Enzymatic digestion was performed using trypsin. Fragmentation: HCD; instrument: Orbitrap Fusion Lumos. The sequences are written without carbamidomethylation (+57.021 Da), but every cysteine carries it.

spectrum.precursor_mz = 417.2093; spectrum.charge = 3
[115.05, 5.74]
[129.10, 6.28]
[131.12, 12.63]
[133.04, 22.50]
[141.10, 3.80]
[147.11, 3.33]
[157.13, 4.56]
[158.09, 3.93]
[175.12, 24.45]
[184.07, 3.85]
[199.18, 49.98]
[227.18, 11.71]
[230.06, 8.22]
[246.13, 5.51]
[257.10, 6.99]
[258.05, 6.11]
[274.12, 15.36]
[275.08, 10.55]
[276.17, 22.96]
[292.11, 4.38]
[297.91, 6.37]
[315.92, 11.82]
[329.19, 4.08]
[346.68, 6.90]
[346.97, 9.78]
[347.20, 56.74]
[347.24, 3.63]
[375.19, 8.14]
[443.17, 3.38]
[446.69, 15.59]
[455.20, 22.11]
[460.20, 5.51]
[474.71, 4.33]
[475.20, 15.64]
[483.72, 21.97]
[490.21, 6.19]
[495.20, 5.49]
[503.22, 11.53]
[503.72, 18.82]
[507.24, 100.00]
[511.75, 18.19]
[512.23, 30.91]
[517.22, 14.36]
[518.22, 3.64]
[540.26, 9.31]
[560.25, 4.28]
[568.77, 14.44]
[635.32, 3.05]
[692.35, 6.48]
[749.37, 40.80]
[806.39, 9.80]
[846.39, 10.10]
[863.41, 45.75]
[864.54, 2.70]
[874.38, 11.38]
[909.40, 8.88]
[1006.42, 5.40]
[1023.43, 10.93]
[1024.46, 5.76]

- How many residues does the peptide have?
  9 residues in total.

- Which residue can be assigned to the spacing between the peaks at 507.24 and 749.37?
  Between the peaks lies a gap of 242.13, matching lysine (K) with a diglycine remnant of ubiquitin, for which the residue mass is 242.14.

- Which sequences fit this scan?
  ILCNK(gg)CATR 0.99

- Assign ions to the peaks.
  {"y1": 175.12, "y2": 276.17, "y3": 347.20, "y4": 507.24, "y5": 749.37, "y5++": 375.19, "y6": 863.41, "y7": 1023.43, "y7++": 512.23, "y8++": 568.77, "b2": 227.18, "y1-NH3": 158.09, "y3-H2O": 329.19, "y4-NH3": 490.21, "y6-NH3": 846.39, "y7-NH3": 1006.42, "y7-H2O++": 503.22, "y7-NH3++": 503.72, "y8-NH3++": 560.25, "a2": 199.18, "internal LC-CO": 246.13, "internal LC": 274.12, "internal CN": 275.08, "internal CNK(gg)": 517.22, "Imm-C(cam)": 133.04}

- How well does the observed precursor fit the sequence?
  -0.5 ppm, based on a calculated m/z of 417.2095.

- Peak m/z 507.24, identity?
  What appears at m/z 507.24 is y4, namely the last 4 residues (CATR), charge 1+.

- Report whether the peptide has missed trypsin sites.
  The peptide contains none.

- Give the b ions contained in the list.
  b2.